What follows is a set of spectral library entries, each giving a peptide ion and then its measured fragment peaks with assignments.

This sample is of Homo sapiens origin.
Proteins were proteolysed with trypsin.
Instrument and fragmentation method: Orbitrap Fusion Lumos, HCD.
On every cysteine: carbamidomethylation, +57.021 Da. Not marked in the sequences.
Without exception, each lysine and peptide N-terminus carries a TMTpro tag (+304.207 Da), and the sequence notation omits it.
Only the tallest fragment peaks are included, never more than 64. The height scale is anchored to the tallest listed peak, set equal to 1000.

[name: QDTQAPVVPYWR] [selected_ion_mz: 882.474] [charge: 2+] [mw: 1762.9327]
|mz|rel_int|label|
|---:|---:|---:|
|136.075|39|imm Y|
|159.091|31|imm W|
|169.133|54|internal PV-CO|
|175.118|240|y1|
|178.403|191||
|178.410|407||
|197.128|33|internal PV|
|230.170|132||
|232.176|32||
|233.128|56|internal PY-CO|
|233.179|59||
|261.123|53|internal PY|
|305.214|65|intact tag|
|344.171|114|y2-NH3|
|361.197|62|y2|
|405.278|77|a1|
|424.725|69||
|433.272|228|b1|
|447.202|70|internal PYW|
|524.260|33|y3|
|548.300|436|b2|
|561.281|46||
|604.287|299|y4-NH3|
|621.313|704|y4|
|649.347|113|b3|
|703.354|47|y5-NH3|
|720.382|144|y5|
|749.411|67|a4|
|759.396|33|b4-H2O|
|777.406|333|b4|
|820.448|76|a5|
|848.443|592|b5|
|860.458|46||
|873.467|86|parent-H2O++|
|873.961|159|parent-NH3++|
|899.477|46|y7-NH3|
|916.503|631|y7|
|945.495|55|b6|
|987.540|302|y8|
|1016.568|70|a7|
|1044.564|311|b7|
|1098.572|31|y9-NH3|
|1115.601|158|y9|
|1143.632|356|b8|
|1172.619|43||
|1216.646|1000|y10|
|1314.656|35|y11-NH3|
|1331.674|329|y11|
|1459.730|65||
|1516.754|34||
|1531.766|86||
|1534.778|123||
|1585.780|123||
|1588.790|51||
|1589.793|78||
|1591.799|109||
|1601.807|146||
|1602.804|573||
|1603.803|695||
|1606.816|376||
|1607.817|458||
|1608.821|614||
|1631.803|35||
|1633.802|32||
Confidence in the match: almost certain

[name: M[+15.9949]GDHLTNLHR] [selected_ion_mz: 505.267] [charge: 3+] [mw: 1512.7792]
|mz|rel_int|label|
|---:|---:|---:|
|110.071|695|imm H|
|158.092|38|y1-NH3|
|175.119|412|y1|
|178.406|416||
|178.413|36||
|223.155|48|internal HL-CO|
|236.066|33||
|251.150|55|internal HL|
|252.145|58||
|295.151|79|y2-NH3|
|305.214|51|intact tag|
|312.177|113|y2|
|326.180|55||
|335.186|213||
|335.671|39||
|340.178|51||
|349.183|260||
|358.179|117||
|367.185|514||
|372.177|48|b4-H2O++|
|381.182|241|b4++|
|391.728|31||
|405.724|33||
|423.727|45||
|425.261|93|y3|
|436.745|27|y7-H2O++|
|437.724|31|b5++|
|445.751|78|y7++|
|447.243|31||
|451.319|34||
|452.250|41|b1|
|456.249|28||
|462.300|29||
|466.240|38|internal HLTN|
|471.927|31||
|474.926|43||
|476.279|38||
|477.931|84||
|483.934|114|parent-CH4SO+++|
|488.248|27|b6++|
|513.270|36||
|522.278|53|y4-NH3|
|531.775|36|y9++|
|533.276|27||
|539.304|221|y4|
|545.268|38|b7++|
|560.300|616|b3-CH4SO|
|580.320|39||
|596.325|42||
|622.341|38|y5-H2O|
|623.325|94|y5-NH3|
|624.298|246|b3|
|640.352|1000|y5|
|644.830|29||
|645.329|46||
|647.838|38||
|648.337|41||
|697.359|116|b4-CH4SO|
|735.425|46|y6-H2O|
|736.410|50|y6-NH3|
|753.435|471|y6|
|761.356|48|b4|
|890.494|116|y7|
|1062.541|74|y9|
Confidence in the match: almost certain

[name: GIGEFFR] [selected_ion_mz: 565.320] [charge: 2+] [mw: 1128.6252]
|mz|rel_int|label|
|---:|---:|---:|
|110.071|38||
|116.071|21||
|120.081|288|imm F|
|158.092|71|y1-NH3|
|175.119|340|y1|
|178.399|19||
|178.402|75||
|178.409|435||
|190.097|48||
|230.170|81||
|232.177|22||
|233.180|37||
|267.149|45||
|286.165|27||
|295.144|21||
|305.161|135|y2-NH3|
|305.214|75|intact tag|
|322.188|39|y2|
|334.140|25|internal GEF|
|362.236|49|b1|
|388.288|20||
|418.300|26||
|424.289|17||
|447.325|28|a2|
|451.321|92||
|452.229|66|y3-NH3|
|452.284|68||
|469.256|211|y3|
|475.320|80|b2|
|508.342|17||
|532.342|93|b3|
|544.310|31||
|548.337|47||
|629.394|29||
|633.389|61|a4|
|637.384|20||
|638.294|23|y5-NH3|
|655.319|50|y5|
|661.384|381|b4|
|759.401|20||
|768.402|38|y6|
|780.457|76|a5|
|808.453|229|b5|
|825.425|45||
|882.445|30||
|897.458|54||
|900.469|69||
|927.527|33||
|950.478|30||
|951.470|137||
|954.481|61||
|956.486|69||
|957.488|87||
|967.499|166||
|968.496|761||
|969.495|1000||
|972.506|466||
|973.509|508||
|974.513|636||
|996.491|34||
|997.490|53||
|998.493|53||
|999.497|59||
|1001.504|43||
Confidence in the match: almost certain

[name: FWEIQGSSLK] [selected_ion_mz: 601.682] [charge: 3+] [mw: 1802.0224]
|mz|rel_int|label|
|---:|---:|---:|
|110.071|49||
|120.081|58|imm F|
|149.429|47||
|149.439|50||
|149.448|48||
|149.454|55||
|149.458|46||
|149.463|70||
|149.468|48||
|149.473|75||
|149.478|63||
|149.483|91||
|149.488|103||
|149.493|86||
|149.498|132||
|149.503|78||
|149.507|178||
|149.513|192||
|149.518|284||
|149.523|381||
|149.528|288||
|149.533|758||
|149.538|981||
|149.544|518||
|149.549|323||
|149.554|392||
|149.559|221||
|149.564|220||
|149.569|134||
|149.574|107||
|149.579|117||
|149.584|87||
|149.589|117||
|149.594|70||
|149.599|82||
|149.604|60||
|149.608|62||
|149.613|67||
|149.618|43||
|149.623|61||
|149.633|48||
|149.648|47||
|149.658|49||
|149.668|44||
|159.091|49|imm W|
|173.128|48||
|178.409|440||
|242.150|64||
|288.202|44||
|305.214|44|intact tag|
|451.320|626|y1|
|452.283|247|b1|
|564.404|216|y2|
|638.360|201|b2|
|651.436|170|y3|
|738.469|88|y4|
|739.410|94|a3|
|766.404|43||
|767.405|1000|b3|
|795.489|246|y5|
|880.488|291|b4|
|915.524|43||
|923.549|43|y6|
|941.445|45||
Confidence in the match: almost certain